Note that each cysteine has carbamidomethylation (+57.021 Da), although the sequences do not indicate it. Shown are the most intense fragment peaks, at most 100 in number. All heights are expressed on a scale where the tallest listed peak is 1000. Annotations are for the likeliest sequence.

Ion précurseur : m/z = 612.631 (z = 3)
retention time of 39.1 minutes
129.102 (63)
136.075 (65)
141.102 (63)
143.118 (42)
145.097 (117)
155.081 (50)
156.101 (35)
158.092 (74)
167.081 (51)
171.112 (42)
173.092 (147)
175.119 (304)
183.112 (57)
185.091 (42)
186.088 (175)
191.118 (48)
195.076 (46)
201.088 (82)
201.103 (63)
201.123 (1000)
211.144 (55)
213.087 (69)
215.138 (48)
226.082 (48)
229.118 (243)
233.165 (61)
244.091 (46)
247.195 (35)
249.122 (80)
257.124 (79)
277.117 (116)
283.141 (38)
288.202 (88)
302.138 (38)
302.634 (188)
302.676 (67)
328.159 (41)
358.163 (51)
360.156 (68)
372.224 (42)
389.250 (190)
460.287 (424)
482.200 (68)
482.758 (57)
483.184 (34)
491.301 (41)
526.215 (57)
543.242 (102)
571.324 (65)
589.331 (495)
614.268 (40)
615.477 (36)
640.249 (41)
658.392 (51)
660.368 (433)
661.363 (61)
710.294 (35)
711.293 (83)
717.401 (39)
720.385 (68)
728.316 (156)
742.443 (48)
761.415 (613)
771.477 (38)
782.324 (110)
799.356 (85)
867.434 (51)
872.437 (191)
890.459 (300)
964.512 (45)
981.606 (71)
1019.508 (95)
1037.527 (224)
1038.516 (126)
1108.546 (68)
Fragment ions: 175.12 y1+; 288.20 y2+; 389.25 y3+; 460.29 y4+; 589.33 y5+; 660.37 y6+; 761.42 y7+; 890.46 y8+; 1037.53 y9+; 229.12 b2+; 358.16 b3+; 543.24 b5+; 728.32 b7+; 799.36 b8+; 158.09 y1-NH3+; 372.22 y3-NH3+; 571.32 y5-H2O+; 1019.51 y9-H2O+; 526.22 b5-NH3+; 711.29 b7-NH3+; 782.32 b8-NH3+; 201.12 a2+; 145.10 TA-CO internal; 155.08 TA-H2O internal; 173.09 TA internal; 186.09 NA internal; 201.09 AE internal; 215.14 TL internal; 226.08 EN-H2O internal; 244.09 EN internal; 249.12 FE-CO internal; 257.12 ANA internal; 277.12 FE internal; 328.16 ANAA internal
Sequences that fit: {"DLENANAAFETAEATLR": "99%"}
Molecular formula: C77H122N22O30
Theoretical neutral mass: 1834.8697 Da
Source protein: Paramyosin (EmuJ_000763300, A0A068YCY6)
Residues: 89-105
Protein's organism: Echinococcus multilocularis
Neutral mass: 1834.871 Da
Stretches of unproven order: D1-L2, N4-A5, N6-A7

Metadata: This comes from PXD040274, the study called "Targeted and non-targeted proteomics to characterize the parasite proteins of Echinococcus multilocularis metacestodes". Biological source: Echinococcus multilocularis. Experimental condition: material: metacestode vesicle tissue; method: nanoLC C18, Q Exactive, data-dependent label-free. The proteins were cleaved with trypsin. Fragmented using HCD.